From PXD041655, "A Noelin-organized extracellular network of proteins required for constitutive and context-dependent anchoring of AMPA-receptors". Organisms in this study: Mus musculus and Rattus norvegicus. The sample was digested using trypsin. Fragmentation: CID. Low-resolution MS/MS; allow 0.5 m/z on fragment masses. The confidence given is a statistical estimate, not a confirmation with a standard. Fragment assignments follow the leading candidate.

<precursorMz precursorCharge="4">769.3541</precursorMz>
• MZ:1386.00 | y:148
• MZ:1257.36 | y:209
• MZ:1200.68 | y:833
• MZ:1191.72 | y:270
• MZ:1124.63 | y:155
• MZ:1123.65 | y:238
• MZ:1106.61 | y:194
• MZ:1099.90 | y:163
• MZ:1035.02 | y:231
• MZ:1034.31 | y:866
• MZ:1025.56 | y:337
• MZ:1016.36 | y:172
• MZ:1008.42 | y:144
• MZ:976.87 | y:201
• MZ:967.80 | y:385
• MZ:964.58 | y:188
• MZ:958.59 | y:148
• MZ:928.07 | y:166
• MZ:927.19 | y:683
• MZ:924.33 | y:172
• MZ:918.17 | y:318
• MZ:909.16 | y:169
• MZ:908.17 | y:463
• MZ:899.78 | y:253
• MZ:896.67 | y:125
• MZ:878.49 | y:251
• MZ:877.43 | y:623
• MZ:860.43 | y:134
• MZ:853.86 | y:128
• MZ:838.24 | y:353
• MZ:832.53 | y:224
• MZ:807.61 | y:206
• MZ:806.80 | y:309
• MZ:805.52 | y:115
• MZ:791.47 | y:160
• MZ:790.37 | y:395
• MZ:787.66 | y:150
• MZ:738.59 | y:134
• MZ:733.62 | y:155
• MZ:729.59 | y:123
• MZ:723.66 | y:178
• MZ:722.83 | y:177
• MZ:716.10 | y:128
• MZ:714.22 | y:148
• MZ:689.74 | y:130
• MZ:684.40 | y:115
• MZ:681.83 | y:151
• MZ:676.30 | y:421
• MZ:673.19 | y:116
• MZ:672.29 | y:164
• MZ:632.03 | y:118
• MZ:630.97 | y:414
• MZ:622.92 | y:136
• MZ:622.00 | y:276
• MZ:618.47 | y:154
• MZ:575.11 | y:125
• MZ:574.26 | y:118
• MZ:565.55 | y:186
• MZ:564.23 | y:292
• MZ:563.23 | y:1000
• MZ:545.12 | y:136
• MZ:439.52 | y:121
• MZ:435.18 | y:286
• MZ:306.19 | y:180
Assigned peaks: 306.19 [y2], 435.18 [y3], 563.23 [y4], 676.30 [y5], 790.37 [y6], 877.43 [y7], 1008.42 [y8], 806.80 [y13^2], 908.17 [y15^2], 964.58 [y16^2], 684.40 [b6], 1016.36 [b9], 574.26 [b10^2], 630.97 [b11^2], 805.52 [b14^2], 927.19 [b16^2], 1034.31 [b18^2], 722.83 [b13-H2O^2], 564.23 [y4+i], 791.47 [y6+i], 878.49 [y7+i]
Leading candidate: LKEAQNTC(cam)AMLTTFNEVDMSNIQEMR
Chance of being right: 0.99
Not ruled out: none close
Modified residues: carbamidomethylation on C8
Mass error: -3.4 ppm
Matched intensity: 46%
Bonds covered: 14 of 25
Measured neutral mass: 3073.387 Da
Stretches of unproven order: L1-N6, T7-A9, N15-E16, V17-D18, M25-R26